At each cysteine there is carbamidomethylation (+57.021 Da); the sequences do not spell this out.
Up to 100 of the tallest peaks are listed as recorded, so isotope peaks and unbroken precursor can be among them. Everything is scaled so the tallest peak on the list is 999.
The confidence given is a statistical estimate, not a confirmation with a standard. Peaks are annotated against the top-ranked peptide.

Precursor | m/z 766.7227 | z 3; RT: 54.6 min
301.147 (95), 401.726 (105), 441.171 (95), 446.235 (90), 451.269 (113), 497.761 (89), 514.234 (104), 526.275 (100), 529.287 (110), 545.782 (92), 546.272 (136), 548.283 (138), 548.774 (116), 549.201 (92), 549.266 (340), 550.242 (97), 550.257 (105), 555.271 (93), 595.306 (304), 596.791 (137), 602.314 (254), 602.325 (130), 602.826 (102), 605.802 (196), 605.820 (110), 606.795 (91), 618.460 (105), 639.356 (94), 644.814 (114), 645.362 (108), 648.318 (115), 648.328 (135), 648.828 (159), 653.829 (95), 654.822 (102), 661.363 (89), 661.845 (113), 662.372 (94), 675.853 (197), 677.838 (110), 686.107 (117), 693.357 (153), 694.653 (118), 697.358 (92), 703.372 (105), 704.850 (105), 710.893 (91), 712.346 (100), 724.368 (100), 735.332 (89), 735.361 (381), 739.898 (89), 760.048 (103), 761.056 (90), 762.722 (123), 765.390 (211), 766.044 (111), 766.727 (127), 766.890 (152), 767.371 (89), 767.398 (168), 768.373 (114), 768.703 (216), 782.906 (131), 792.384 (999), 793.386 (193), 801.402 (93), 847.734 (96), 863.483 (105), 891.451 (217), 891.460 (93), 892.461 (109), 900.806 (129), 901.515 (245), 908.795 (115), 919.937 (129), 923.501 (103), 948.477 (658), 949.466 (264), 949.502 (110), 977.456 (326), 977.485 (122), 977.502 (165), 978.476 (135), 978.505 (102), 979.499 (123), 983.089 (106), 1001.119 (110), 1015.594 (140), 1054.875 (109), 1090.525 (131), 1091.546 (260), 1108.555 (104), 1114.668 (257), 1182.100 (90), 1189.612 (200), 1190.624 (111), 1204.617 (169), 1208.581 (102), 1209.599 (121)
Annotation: 446.235 is y9 2+, 545.782 is b10 2+, 548.283 is y11 2+, 549.266 is y5, 602.314 is b11 2+, 648.328 is y6, 661.363 is y13 2+, 675.853 is b12 2+, 710.893 is y14 2+, 735.361 is y7, 766.727 is p 3+, 792.384 is y8, 793.386 is y8 isotope, 891.451 is y9, 892.461 is y9 isotope, 948.477 is y10, 949.466 is a9, 977.456 is b9, 1090.525 is b10
Candidate: AYKAEDAEVLIFGVGSVASESR
ID confidence: strong
Mods: none
Calculated mass: 2297.1539 Da
Precursor error: -3.3 ppm
From protein: Ketoisovalerate oxidoreductase subunit VorA (NEF87_002289, A0ABY6HU73)
Organism: Candidatus Lokiarchaeum

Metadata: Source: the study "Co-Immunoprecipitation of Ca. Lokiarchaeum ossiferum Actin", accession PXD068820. Material from Candidatus Lokiarchaeum ossiferum was analysed. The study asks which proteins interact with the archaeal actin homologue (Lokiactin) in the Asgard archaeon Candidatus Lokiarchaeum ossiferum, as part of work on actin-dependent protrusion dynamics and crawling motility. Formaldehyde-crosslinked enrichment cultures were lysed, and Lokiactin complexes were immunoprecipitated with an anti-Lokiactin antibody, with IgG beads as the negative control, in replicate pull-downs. The sample: material: formaldehyde-crosslinked cell lysate; treatment: anti-Lokiactin antibody pull-down; extract: immunoprecipitation, on-bead digest. For digestion, trypsin was used. MS used: timsTOF HT.